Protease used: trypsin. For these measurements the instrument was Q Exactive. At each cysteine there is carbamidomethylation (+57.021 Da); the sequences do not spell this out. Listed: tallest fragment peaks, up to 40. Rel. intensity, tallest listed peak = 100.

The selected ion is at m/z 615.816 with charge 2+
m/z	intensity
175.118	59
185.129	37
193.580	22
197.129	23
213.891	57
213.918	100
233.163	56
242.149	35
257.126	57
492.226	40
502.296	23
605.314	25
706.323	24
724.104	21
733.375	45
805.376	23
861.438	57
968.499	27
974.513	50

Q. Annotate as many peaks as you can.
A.
175.118,y1
492.226,y4
605.314,y5
733.375,y6
861.438,y7
974.513,y8
257.126,b3

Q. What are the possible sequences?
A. GAQLQQLGMER
Reliability: 99%

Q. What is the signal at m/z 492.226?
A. The peak at m/z 492.226 is y4: the last 4 residues (GMER), charge 1+.

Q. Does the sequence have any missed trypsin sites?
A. Zero missed sites.

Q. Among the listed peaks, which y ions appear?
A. y1, y4, y5, y6, y7 and y8.